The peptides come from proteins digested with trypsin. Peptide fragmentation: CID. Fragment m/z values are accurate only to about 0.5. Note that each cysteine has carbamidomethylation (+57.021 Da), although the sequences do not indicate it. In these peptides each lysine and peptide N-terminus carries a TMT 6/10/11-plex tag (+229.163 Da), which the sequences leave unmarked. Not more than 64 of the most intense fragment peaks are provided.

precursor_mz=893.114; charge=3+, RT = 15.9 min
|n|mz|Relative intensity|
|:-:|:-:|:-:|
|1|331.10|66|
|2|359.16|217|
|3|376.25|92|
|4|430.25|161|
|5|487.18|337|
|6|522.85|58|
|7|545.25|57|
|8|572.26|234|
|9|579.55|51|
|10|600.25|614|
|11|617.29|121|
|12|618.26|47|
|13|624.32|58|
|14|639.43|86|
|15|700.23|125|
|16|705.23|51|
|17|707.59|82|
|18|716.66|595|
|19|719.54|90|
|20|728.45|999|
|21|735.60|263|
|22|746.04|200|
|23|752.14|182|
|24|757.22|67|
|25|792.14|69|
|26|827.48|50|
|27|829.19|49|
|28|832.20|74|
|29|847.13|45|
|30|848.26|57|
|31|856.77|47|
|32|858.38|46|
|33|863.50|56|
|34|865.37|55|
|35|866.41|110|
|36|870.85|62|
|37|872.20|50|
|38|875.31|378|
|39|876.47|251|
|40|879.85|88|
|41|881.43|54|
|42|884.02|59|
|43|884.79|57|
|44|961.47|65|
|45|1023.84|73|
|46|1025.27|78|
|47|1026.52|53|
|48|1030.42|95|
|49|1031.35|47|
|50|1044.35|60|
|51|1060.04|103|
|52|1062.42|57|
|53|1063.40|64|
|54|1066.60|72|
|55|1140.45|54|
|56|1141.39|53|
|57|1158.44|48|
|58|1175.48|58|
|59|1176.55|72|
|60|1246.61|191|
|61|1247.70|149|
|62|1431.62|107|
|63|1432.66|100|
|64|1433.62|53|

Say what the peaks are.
{"376.25": "y(1) +K", "705.23": "y(4) +ETV", "865.37": "y(5) +C", "1140.45": "y(7) +DC", "639.43": "y(8)(2+) +H", "1431.62": "y(10) +PG", "716.66": "y(10)(2+)", "752.14": "y(11)(2+) +A", "1030.42": "y(16)(2+)", "719.54": "b(5)", "961.47": "b(7) +LE", "1062.42": "b(8) +T", "1246.61": "b(10) +IA", "359.16": "y(1)-NH3", "707.59": "y(10)-H2O(2+)", "600.25": "b(4)-H2O", "1247.70": "b(10) 13C", "1432.66": "y(10) 13C"}

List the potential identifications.
1. VSSDTLETIAPGHDCCETVK, 99%

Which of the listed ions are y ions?
y1, y4, y5, y7, y8, y10, y11 and y16.

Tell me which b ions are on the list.
b5, b7, b8 and b10.

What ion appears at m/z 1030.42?
That's y(16)(2+) at m/z 1030.42, in other words the last 16 residues (TLETIAPGHDCCETVK), charge 2+.